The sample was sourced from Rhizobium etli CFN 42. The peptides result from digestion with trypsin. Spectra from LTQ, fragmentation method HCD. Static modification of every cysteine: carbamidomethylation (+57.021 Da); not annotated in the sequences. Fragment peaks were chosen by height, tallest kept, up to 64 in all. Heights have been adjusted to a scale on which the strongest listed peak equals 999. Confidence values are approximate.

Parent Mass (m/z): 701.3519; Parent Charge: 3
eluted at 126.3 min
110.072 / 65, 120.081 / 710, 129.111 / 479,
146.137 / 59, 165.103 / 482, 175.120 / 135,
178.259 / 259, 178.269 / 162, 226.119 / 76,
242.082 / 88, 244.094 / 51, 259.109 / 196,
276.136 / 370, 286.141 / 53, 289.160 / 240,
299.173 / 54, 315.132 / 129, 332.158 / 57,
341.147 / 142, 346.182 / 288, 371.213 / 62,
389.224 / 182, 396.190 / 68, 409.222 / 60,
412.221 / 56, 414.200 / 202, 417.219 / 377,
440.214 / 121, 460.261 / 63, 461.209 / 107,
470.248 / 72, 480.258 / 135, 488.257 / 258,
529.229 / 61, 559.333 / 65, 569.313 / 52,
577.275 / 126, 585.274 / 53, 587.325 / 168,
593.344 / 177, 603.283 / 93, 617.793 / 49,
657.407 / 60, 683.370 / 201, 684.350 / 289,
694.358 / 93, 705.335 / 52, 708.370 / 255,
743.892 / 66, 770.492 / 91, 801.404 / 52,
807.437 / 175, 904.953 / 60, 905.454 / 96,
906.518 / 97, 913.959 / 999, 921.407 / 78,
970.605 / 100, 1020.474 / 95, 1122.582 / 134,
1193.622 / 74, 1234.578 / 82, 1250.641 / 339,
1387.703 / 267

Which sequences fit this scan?
FQPQDVHGASEVVDLAAYR (firm)

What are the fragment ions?
Imm-H: 110.072
Imm-F: 120.081
y1: 175.120
int QP: 226.119
int QD: 244.094
b2-NH3: 259.109
b2: 276.136
int PQD: 341.147
y3: 409.222
int PQDV: 440.214
y4: 480.258
int PQDVH: 577.275
y5: 593.344
y13 2+: 694.358
y6: 708.370
y14 2+: 743.892
y15 2+: 801.404
y7: 807.437
y17-H2O 2+: 904.953
y17-NH3 2+: 905.454
y17 2+: 913.959
y10: 1122.582
y11: 1193.622
y12: 1250.641
y13: 1387.703

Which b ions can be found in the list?
b2.